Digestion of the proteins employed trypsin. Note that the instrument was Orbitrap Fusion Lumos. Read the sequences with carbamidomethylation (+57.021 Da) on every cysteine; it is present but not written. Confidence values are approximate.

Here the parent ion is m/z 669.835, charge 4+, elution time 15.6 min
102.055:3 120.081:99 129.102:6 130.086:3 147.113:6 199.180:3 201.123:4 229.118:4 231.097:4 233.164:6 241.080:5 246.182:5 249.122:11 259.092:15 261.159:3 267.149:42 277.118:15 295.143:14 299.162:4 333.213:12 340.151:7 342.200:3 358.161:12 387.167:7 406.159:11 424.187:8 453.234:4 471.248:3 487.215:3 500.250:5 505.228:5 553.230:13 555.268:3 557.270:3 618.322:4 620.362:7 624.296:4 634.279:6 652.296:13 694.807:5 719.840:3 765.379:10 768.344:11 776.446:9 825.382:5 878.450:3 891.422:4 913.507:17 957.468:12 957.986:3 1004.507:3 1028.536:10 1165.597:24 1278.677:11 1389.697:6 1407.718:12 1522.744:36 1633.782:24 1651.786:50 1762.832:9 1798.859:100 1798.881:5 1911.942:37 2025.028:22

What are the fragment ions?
[(147.113, "y1"), (246.182, "y2"), (333.213, "y3"), (620.362, "y6"), (776.446, "y8"), (913.507, "y9"), (1028.536, "y10"), (1165.597, "y11"), (1278.677, "y12"), (1407.718, "y13"), (1522.744, "y14"), (1651.786, "y15"), (1798.859, "y16"), (1911.942, "y17"), (2025.028, "y18"), (295.143, "b2"), (424.187, "b3"), (553.230, "b4"), (652.296, "b5"), (765.379, "b6"), (129.102, "y1-H2O"), (130.086, "y1-NH3"), (1389.697, "y13-H2O"), (1633.782, "y15-H2O"), (891.422, "y16-NH3²⁺"), (1004.507, "y18-NH3²⁺"), (634.279, "b5-H2O"), (267.149, "a2"), (201.123, "SL internal"), (229.118, "EV internal"), (231.097, "EE-CO internal"), (233.164, "LF-CO internal"), (241.080, "EE-H2O internal"), (249.122, "FE-CO internal"), (259.092, "EE internal"), (261.159, "LF internal"), (277.118, "FE internal"), (340.151, "EEV-H2O internal"), (342.200, "EVL internal"), (358.161, "EEV internal"), (406.159, "FEE internal"), (505.228, "FEEV internal"), (102.055, "imm E"), (120.081, "imm F")]

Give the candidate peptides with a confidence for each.
1. FFEEVLLFEDELHDHGVSSLSVK, probability 99%

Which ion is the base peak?
m/z 1798.859 is due to y16, that is, the last 16 residues (FEDELHDHGVSSLSVK), charge 1+.

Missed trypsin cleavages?
No missed sites.